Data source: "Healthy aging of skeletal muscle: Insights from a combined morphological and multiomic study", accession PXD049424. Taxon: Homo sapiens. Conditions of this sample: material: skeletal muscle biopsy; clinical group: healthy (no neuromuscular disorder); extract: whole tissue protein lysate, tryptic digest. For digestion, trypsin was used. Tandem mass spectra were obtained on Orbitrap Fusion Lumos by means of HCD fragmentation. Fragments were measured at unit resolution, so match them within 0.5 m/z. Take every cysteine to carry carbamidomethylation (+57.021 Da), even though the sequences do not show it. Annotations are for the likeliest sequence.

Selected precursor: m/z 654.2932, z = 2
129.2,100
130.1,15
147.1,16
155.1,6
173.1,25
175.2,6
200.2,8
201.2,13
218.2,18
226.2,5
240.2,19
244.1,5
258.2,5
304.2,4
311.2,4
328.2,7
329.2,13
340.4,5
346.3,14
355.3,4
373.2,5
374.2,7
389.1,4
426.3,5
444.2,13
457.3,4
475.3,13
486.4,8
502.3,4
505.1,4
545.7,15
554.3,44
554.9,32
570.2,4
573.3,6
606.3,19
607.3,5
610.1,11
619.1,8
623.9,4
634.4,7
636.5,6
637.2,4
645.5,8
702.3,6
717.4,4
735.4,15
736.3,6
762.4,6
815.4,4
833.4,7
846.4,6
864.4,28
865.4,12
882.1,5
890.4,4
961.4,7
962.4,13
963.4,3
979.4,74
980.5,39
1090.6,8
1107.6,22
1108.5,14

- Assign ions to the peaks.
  {"147.1": "y1 +K", "218.2": "y2 +A", "346.3": "y3 +Q", "475.3": "y4 +E", "606.3": "y5 +M", "735.4": "y6 +E", "864.4": "y7 +E", "979.4": "y8 +D", "1107.6": "y9 +K", "554.3": "y9^2", "619.1": "y10^2 +E", "201.2": "b2 +AE", "329.2": "b3 +K", "444.2": "b4 +D", "573.3": "b5 +E", "702.3": "b6 +E", "833.4": "b7 +M", "962.4": "b8 +E", "129.2": "y1-H2O", "200.2": "y2-H2O", "328.2": "y3-H2O", "457.3": "y4-H2O", "717.4": "y6-H2O", "846.4": "y7-H2O", "961.4": "y8-H2O", "311.2": "b3-H2O", "426.3": "b4-H2O", "815.4": "b7-H2O", "173.1": "a2", "645.5": "precursor-H2O^2", "607.3": "y5 isotope", "736.3": "y6 isotope", "865.4": "y7 isotope", "963.4": "b8 isotope", "980.5": "y8 isotope", "1108.5": "y9 isotope"}

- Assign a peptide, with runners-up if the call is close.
  AEKDEEMEQAK, 99%

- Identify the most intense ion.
  m/z 129.2 is y1-H2O: the last residue (K), charge 1+ after loss of water.

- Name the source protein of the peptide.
  Myosin-6 (MYH6, P13533), residues 1579 to 1589 (other genes whose proteins hold it: 1).